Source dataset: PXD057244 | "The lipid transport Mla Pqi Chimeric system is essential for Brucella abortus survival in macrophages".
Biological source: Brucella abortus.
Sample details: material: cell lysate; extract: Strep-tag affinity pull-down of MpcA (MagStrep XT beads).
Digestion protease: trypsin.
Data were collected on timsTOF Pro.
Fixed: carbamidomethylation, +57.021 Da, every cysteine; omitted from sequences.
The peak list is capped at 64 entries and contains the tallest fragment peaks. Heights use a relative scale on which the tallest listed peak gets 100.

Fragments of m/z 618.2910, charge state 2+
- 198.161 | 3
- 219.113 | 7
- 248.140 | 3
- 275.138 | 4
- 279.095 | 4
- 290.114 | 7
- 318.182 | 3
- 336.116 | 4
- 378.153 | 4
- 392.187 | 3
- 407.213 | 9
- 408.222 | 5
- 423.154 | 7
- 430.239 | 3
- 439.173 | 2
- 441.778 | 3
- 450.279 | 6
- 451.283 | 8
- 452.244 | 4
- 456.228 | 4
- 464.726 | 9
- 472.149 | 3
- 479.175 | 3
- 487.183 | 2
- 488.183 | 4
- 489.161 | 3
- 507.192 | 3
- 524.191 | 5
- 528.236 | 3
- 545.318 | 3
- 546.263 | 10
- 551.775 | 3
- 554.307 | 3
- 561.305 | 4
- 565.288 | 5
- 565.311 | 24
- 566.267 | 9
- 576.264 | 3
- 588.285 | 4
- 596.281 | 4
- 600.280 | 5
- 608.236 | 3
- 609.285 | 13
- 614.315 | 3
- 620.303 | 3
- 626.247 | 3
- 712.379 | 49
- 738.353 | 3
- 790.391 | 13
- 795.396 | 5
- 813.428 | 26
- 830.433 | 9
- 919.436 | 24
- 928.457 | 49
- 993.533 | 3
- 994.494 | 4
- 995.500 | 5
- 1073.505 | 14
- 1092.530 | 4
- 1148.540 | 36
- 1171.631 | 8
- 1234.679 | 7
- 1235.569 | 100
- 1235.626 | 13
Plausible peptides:
- SGYDTFDFKR (very strong)
Elemental formula: C56H78N14O18; Cleavages seen: 7 of 9; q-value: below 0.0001; Taxon: Brucella abortus; Observed mass: 1234.567 Da
Fragment matches:
- 198.161 | 3 [?]
- 219.113 | 7 [?]
- 248.140 | 3 [?]
- 275.138 | 4 [?]
- 279.095 | 4 [?]
- 290.114 | 7 [b3-H2O]
- 318.182 | 3 [?]
- 336.116 | 4 [?]
- 378.153 | 4 [?]
- 392.187 | 3 [?]
- 407.213 | 9 [y6²⁺]
- 408.222 | 5 [?]
- 423.154 | 7 [b4]
- 430.239 | 3 [?]
- 439.173 | 2 [?]
- 441.778 | 3 [?]
- 450.279 | 6 [y3]
- 451.283 | 8 [?]
- 452.244 | 4 [?]
- 456.228 | 4 [?]
- 464.726 | 9 [y7²⁺]
- 472.149 | 3 [?]
- 479.175 | 3 [internal DTFD]
- 487.183 | 2 [?]
- 488.183 | 4 [?]
- 489.161 | 3 [?]
- 507.192 | 3 [?]
- 524.191 | 5 [b5]
- 528.236 | 3 [?]
- 545.318 | 3 [?]
- 546.263 | 10 [y8²⁺]
- 551.775 | 3 [?]
- 554.307 | 3 [?]
- 561.305 | 4 [?]
- 565.288 | 5 [?]
- 565.311 | 24 [y4]
- 566.267 | 9 [y9-NH3²⁺]
- 576.264 | 3 [?]
- 588.285 | 4 [?]
- 596.281 | 4 [?]
- 600.280 | 5 [?]
- 608.236 | 3 [?]
- 609.285 | 13 [prec-H2O²⁺]
- 614.315 | 3 [?]
- 620.303 | 3 [?]
- 626.247 | 3 [?]
- 712.379 | 49 [y5]
- 738.353 | 3 [?]
- 790.391 | 13 [?]
- 795.396 | 5 [?]
- 813.428 | 26 [y6]
- 830.433 | 9 [?]
- 919.436 | 24 [?]
- 928.457 | 49 [y7]
- 993.533 | 3 [?]
- 994.494 | 4 [?]
- 995.500 | 5 [?]
- 1073.505 | 14 [y8-H2O]
- 1092.530 | 4 [?]
- 1148.540 | 36 [y9]
- 1171.631 | 8 [?]
- 1234.679 | 7 [?]
- 1235.569 | 100 [prec]
- 1235.626 | 13 [?]